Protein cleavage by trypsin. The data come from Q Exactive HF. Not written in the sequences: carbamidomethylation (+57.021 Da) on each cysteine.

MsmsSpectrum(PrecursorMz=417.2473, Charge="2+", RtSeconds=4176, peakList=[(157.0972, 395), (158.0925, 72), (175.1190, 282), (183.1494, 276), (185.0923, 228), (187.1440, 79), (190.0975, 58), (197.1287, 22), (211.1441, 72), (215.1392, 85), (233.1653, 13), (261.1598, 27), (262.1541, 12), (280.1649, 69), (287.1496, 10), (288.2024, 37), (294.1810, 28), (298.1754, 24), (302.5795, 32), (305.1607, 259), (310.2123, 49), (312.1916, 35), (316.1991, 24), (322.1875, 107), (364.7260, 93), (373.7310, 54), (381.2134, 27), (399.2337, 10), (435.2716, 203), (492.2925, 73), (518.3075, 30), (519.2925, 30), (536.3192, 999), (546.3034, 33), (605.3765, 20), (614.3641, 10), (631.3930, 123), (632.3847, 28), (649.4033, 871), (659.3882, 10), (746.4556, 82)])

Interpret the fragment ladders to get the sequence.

The precursor has m/z 417.2473 and charge 2+, which gives a neutral mass of 832.480 Da.

y ladder, read from the C-terminal end, beginning with water plus a proton (19.018):
y1 175.1190: +156.1012 = R
y2 322.1875: +147.0685 = F
y3 435.2716: +113.0841 = L/I
y4 536.3192: +101.0476 = T
y5 649.4033: +113.0841 = L/I
y6 746.4556: +97.0523 = P
Subtracting the last y ion from MH+: 87.03 = S

b-ion series, N-terminus onward, starting at 1.007 (a proton):
b2 185.0923: +184.0850 = a mass that would fit P + S
b3 298.1754: +113.0831 = L/I

The peptide assignment is SPLTIFR, for which the calculated mass is 832.481 Da. The mass differences alone cannot distinguish L from I.

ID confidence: very strong
Peak identities: 175.1190 = y1, 322.1875 = y2, 435.2716 = y3, 536.3192 = y4, 649.4033 = y5, 746.4556 = y6, 373.7310 = y6 2+, 185.0923 = b2, 298.1754 = b3, 158.0925 = y1-NH3, 305.1607 = y2-NH3, 518.3075 = y4-H2O, 519.2925 = y4-NH3, 631.3930 = y5-H2O, 316.1991 = y5-H2O 2+, 364.7260 = y6-H2O 2+, 280.1649 = b3-H2O, 381.2134 = b4-H2O, 157.0972 = a2, 183.1494 = internal PL-CO, 187.1440 = internal LT-CO, 197.1287 = internal LT-H2O, 211.1441 = internal PL, 215.1392 = internal LT, 233.1653 = internal IF-CO, 261.1598 = internal IF, 294.1810 = internal PLT-H2O, 312.1916 = internal PLT